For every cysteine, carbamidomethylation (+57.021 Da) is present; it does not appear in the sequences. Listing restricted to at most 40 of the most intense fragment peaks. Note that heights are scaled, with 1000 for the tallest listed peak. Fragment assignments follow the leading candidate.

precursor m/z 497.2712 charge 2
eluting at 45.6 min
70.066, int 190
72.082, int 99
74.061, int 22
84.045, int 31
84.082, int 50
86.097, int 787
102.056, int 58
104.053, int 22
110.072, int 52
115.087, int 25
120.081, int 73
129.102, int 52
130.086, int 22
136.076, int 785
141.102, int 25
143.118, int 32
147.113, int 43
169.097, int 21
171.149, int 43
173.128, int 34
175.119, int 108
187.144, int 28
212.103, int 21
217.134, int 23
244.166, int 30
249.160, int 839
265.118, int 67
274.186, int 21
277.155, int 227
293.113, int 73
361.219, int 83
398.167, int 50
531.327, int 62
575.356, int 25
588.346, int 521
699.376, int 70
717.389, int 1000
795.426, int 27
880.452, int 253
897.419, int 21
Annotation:
m/z 175.12: y1 +R
m/z 274.19: y2 +V
m/z 361.22: y3 +S
m/z 531.33: y5 +GL
m/z 588.35: y6 +G
m/z 717.39: y7 +E
m/z 880.45: y8 +Y
m/z 277.16: b2 +LY
m/z 699.38: y7-H2O
m/z 249.16: a2
m/z 265.12: internal YE-CO
m/z 293.11: internal YE
m/z 72.08: imm. V
m/z 84.05: imm. E-H2O
m/z 86.10: imm. L/I
m/z 102.06: imm. E
m/z 136.08: imm. Y
Candidates, best first:
#1 LYEGGLSVR: almost certain, 99%
Monoisotopic mass: 992.5291 Da
Precursor mass error: -1.3 ppm
Bonds covered: 7 of 8
Measured neutral mass: 992.528 Da
Residues the ladder does not order: G5-L6

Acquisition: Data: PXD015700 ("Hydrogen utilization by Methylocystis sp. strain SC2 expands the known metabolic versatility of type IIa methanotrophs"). Taxonomy: Methylocystis hydrogenophila. Conditions of this sample: strain: SC2; material: cells. Proteolytic enzyme: trypsin. MS used: Q Exactive.